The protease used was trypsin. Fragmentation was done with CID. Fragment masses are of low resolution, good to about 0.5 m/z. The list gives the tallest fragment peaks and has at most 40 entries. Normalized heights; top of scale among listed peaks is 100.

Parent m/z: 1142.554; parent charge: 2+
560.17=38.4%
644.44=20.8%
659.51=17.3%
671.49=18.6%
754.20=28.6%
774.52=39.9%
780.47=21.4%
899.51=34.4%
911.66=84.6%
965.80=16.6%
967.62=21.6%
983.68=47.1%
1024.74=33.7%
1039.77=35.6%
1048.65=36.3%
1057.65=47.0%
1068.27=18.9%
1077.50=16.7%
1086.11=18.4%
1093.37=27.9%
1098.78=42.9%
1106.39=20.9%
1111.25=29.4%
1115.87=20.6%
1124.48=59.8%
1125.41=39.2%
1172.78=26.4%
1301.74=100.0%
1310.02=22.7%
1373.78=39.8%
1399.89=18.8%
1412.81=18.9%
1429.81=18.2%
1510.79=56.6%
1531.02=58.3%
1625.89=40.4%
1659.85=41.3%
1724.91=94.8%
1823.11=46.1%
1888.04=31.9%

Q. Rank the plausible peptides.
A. VAYQYETQYNLHDVYEK(+8.01)L
Probability correct: 0.99
Competing matches: nothing close

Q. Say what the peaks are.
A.
- 560.17: y4
- 659.51: y5
- 754.20: b6
- 774.52: y6
- 911.66: y7
- 965.80: b8-H2O
- 983.68: b8
- 1024.74: y8
- 1057.65: y16^2+
- 1068.27: b17-H2O^2+
- 1077.50: b17^2+
- 1093.37: y17^2+
- 1301.74: y10
- 1373.78: b11
- 1412.81: y11-NH3
- 1429.81: y11
- 1510.79: b12
- 1531.02: y12
- 1625.89: b13
- 1659.85: y13
- 1724.91: b14
- 1823.11: y14
- 1888.04: b15

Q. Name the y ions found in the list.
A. y4, y5, y6, y7, y8, y10, y11, y12, y13, y14, y16 and y17.